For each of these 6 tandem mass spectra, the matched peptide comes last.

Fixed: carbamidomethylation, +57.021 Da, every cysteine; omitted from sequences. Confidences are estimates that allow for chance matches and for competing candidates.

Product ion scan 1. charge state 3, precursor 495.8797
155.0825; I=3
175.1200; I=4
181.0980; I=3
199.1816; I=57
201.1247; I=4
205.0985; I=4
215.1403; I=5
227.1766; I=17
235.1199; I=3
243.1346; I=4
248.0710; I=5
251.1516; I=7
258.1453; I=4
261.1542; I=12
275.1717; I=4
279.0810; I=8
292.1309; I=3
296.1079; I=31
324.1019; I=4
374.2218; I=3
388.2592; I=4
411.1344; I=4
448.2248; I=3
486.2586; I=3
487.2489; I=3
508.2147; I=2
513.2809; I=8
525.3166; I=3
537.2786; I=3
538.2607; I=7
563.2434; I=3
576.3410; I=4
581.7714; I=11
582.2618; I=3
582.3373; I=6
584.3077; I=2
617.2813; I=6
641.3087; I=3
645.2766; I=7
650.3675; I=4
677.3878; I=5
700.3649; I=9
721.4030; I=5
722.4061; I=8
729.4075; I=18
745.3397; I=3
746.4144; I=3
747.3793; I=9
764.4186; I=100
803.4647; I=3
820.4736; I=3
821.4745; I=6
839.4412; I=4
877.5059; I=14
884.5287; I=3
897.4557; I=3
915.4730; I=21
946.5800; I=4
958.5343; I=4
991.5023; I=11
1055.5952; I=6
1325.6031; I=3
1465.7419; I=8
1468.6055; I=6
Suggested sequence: CYSCGEFGHIQK
Estimated confidence: secure, 99%
Precursor mass error: -0.3 ppm | Backbone bonds with an ion: 9 of 11 | Protein: CCHC-type zinc finger nucleic acid binding protein (CNBP, P62633) | Residues: 119-130 | Organism: Homo sapiens | Precursor neutral mass: 1484.617 Da | Residues whose order the peaks leave open: G5-E6, Q11-K12
Ion assignments: y2 at 275.1717; y3 at 388.2592; y4 at 525.3166; y5 at 582.3373; y6 at 729.4075; y8 at 915.4730; y9(2+) at 538.2607; y10(2+) at 581.7714; y11 at 1325.6031; b2 at 324.1019; b3 at 411.1344; y2-NH3 at 258.1453; y8-H2O at 897.4557; a2 at 296.1079

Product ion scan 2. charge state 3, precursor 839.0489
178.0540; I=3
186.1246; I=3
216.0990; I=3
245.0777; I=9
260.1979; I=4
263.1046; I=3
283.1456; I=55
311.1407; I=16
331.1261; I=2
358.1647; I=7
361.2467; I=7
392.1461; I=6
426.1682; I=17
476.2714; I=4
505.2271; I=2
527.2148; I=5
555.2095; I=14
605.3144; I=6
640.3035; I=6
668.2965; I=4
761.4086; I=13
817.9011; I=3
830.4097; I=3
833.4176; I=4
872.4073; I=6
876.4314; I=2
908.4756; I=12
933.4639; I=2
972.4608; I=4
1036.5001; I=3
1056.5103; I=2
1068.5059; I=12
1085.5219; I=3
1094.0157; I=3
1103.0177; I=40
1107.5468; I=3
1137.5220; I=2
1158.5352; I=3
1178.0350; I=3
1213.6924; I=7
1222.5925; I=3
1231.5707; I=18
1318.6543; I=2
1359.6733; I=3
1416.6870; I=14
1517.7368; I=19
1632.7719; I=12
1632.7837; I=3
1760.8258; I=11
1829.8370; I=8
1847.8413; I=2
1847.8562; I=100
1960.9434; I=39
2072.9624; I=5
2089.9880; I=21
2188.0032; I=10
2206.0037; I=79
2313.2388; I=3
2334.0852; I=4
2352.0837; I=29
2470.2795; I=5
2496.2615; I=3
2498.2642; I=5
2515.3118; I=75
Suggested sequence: YFDEISQDTGKYCFGVEDTLK
Estimated confidence: secure, 99%
Precursor mass error: -0.5 ppm | Backbone bonds with an ion: 18 of 20 | Protein: Eukaryotic peptide chain release factor subunit 1 (ETF1, P62495) | Residues: 290-310 | Organism: Homo sapiens | Precursor neutral mass: 2514.125 Da | Residues whose order the peaks leave open: G15-V16, L20-K21
Ion assignments: y2 at 260.1979; y3 at 361.2467; y4 at 476.2714; y5 at 605.3144; y7 at 761.4086; y8 at 908.4756; y9 at 1068.5059; y10 at 1231.5707; y11 at 1359.6733; y12 at 1416.6870; y13 at 1517.7368; y14 at 1632.7719; y15 at 1760.8258; y16 at 1847.8413; y17 at 1960.9434; y18 at 2089.9880; y19(2+) at 1103.0177; y20 at 2352.0837; b2 at 311.1407; b3 at 426.1682; b4 at 555.2095; b5 at 668.2965; y15-NH3(2+) at 872.4073; y16-H2O at 1829.8370; y17-NH3(2+) at 972.4608; y18-NH3 at 2072.9624; y18-H2O(2+) at 1036.5001; y19-NH3 at 2188.0032; y19-H2O(2+) at 1094.0157; y20-H2O at 2334.0852; a2 at 283.1456; a4 at 527.2148; a5 at 640.3035; internal GK at 186.1246; internal SQ at 216.0990; internal DE at 245.0777; internal FD at 263.1046; internal SQD at 331.1261; internal DEI at 358.1647; internal FDE at 392.1461

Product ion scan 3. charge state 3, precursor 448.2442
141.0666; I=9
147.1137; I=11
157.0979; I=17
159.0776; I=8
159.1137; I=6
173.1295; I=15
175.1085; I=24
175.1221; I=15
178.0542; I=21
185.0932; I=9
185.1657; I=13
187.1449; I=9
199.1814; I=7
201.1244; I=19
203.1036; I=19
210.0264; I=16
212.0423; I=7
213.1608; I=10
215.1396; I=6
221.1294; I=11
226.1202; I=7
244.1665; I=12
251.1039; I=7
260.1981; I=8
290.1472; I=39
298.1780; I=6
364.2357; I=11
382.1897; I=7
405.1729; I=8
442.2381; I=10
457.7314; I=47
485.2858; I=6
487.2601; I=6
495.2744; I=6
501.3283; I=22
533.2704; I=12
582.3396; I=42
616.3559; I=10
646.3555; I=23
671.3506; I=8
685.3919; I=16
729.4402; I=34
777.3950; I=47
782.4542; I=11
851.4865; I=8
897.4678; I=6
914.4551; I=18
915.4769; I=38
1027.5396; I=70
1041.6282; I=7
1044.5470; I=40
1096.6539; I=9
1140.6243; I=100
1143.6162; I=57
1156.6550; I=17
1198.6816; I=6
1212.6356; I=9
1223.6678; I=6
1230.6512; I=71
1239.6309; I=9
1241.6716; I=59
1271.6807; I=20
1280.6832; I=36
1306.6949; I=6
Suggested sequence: TTLLHMLKDDR
Estimated confidence: secure, 99%
Precursor mass error: +2.5 ppm | Backbone bonds with an ion: 10 of 10 | Precursor neutral mass: 1341.711 Da | Residues whose order the peaks leave open: none
Ion assignments: y1 at 175.1221; y2 at 290.1472; y3 at 405.1729; y4 at 533.2704; y5 at 646.3555; y6 at 777.3950; y7 at 914.4551; y7(2+) at 457.7314; y8 at 1027.5396; y9 at 1140.6243; y10 at 1241.6716; b2 at 203.1036; y10-H2O at 1223.6678; b2-H2O at 185.0932; b3-H2O at 298.1780; a2 at 175.1085; precursor-H2O(3+) at 442.2381; internal TL-CO at 187.1449; internal TL at 215.1396; internal LLH at 364.2357; internal LHM at 382.1897; internal LLHM at 495.2744

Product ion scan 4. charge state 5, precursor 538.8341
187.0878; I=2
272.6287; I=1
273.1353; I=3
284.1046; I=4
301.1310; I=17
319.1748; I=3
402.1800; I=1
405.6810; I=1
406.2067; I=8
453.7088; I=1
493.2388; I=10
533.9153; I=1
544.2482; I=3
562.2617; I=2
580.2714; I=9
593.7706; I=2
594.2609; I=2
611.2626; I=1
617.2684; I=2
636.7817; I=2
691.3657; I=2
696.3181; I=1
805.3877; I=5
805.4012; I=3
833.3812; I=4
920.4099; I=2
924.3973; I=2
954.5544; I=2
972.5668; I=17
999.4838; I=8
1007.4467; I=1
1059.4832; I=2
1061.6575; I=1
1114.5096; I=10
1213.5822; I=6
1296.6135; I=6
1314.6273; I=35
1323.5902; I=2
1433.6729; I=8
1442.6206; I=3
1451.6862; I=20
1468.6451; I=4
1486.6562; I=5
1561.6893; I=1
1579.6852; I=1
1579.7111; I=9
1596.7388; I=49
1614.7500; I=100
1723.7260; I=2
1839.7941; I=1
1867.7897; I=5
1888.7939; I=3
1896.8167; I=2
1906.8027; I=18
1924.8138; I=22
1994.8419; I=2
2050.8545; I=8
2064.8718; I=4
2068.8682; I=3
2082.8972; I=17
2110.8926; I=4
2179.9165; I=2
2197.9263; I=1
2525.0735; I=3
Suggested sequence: GRHGSGSGHSSSYGQHGSGSGWSSSSGR
Estimated confidence: secure, 99%
Precursor mass error: -0.8 ppm | Backbone bonds with an ion: 14 of 27 | Protein: Hornerin (HRNR, Q86YZ3) | Organism: Homo sapiens | Precursor neutral mass: 2689.134 Da | Residues whose order the peaks leave open: G1-G8, S12-Q15, G17-S18, S26-R28
Ion assignments: y3 at 319.1748; y4 at 406.2067; y5 at 493.2388; y6 at 580.2714; y20 at 1994.8419; b8 at 696.3181; b9 at 833.3812; b10 at 920.4099; b11 at 1007.4467; b15 at 1442.6206; b16 at 1579.6852; b18 at 1723.7260; b19(3+) at 594.2609; b20 at 1867.7897; b21 at 1924.8138; b22 at 2110.8926; b23 at 2197.9263; y6-H2O at 562.2617; b21-H2O at 1906.8027; b23-H2O at 2179.9165; a9 at 805.3877; a20 at 1839.7941; a21 at 1896.8167; a22 at 2082.8972

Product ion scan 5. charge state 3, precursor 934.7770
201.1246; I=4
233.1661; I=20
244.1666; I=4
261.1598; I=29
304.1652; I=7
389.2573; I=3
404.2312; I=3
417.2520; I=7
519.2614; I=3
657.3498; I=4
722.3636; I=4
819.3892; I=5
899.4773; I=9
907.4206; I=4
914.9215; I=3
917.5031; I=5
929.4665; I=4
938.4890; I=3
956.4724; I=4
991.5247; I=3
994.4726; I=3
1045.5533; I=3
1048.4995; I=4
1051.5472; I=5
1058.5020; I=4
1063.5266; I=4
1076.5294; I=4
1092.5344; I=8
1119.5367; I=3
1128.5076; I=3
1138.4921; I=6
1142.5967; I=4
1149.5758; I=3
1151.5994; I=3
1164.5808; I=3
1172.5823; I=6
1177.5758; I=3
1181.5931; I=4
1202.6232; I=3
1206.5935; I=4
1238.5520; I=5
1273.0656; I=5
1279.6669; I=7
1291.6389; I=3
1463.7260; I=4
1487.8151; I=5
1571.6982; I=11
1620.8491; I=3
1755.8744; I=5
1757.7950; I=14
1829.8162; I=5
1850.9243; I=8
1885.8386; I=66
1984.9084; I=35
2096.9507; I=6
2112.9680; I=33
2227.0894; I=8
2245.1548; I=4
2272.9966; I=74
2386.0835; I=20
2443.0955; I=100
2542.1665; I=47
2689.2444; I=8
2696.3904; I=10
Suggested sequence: IFVGLCQVGAWGCFDEFNRLEER
Estimated confidence: secure, 99%
Precursor mass error: +1.3 ppm | Backbone bonds with an ion: 13 of 22 | Protein: Cytoplasmic dynein 1 heavy chain 1 (DYNC1H1, Q14204) | Residues: 1944-1966 | Organism: Homo sapiens | Precursor neutral mass: 2801.309 Da | Residues whose order the peaks leave open: G12-D15, E16-E21, E22-R23
Ion assignments: y2 at 304.1652; y8 at 1092.5344; y12 at 1571.6982; y13 at 1757.7950; y14(2+) at 914.9215; y15 at 1885.8386; y16 at 1984.9084; y17 at 2112.9680; y18 at 2272.9966; y19 at 2386.0835; y20 at 2443.0955; y21 at 2542.1665; y22 at 2689.2444; b2 at 261.1598; b4 at 417.2520; b8 at 917.5031; b10 at 1045.5533; b8-H2O at 899.4773; a2 at 233.1661; a4 at 389.2573

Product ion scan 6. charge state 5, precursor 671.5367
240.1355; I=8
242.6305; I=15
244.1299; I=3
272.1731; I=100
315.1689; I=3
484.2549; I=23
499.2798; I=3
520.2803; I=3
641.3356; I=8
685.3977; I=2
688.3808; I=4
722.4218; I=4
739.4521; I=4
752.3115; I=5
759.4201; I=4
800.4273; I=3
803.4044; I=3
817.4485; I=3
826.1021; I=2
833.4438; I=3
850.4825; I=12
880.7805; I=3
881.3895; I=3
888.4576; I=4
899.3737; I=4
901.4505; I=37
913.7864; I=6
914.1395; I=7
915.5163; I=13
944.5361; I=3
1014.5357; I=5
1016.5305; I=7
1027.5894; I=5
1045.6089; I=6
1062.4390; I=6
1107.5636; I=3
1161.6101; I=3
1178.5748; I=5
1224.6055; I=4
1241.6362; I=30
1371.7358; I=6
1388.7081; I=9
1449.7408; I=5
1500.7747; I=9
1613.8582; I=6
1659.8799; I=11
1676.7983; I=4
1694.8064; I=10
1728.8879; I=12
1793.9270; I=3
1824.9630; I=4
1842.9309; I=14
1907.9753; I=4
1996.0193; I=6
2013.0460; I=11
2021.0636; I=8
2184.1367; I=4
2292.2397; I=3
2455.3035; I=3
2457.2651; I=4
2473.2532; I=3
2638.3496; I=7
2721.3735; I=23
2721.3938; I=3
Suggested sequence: EKYDTDFYILDKYPLAVRPFYTMPDPR
Estimated confidence: probable, 90%
Precursor mass error: -0.2 ppm | Backbone bonds with an ion: 8 of 26 | Protein: Aspartate--tRNA ligase, cytoplasmic (DARS1, P14868) | Residues: 382-408 | Organism: Homo sapiens | Precursor neutral mass: 3352.647 Da | Residues whose order the peaks leave open: E1-D6, I9-Y13, P14-L15, A16-Y21, T22-M23, P24-D25, P26-R27
Ion assignments: y2 at 272.1731; y4 at 484.2549; y4(2+) at 242.6305; y12 at 1449.7408; y14 at 1659.8799; y19 at 2292.2397; y20 at 2455.3035; b6 at 752.3115; b8 at 1062.4390; b13 at 1694.8064; b21 at 2638.3496; b2-H2O at 240.1355; b13-H2O at 1676.7983; b18-NH3(2+) at 1107.5636; b20-H2O at 2457.2651; b22-H2O at 2721.3735; internal DK at 244.1299; internal LDKY at 520.2803

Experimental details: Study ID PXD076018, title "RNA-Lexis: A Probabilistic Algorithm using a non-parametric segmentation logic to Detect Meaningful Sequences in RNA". Origin (species): Homo sapiens. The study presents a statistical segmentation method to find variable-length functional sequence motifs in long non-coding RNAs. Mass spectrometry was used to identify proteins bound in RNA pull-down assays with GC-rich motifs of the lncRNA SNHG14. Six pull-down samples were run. The protease here was trypsin. These spectra were measured on Orbitrap Exploris 480. Peaks come from MaxQuant's processed lists, in which most multiply charged fragments are given as 1+.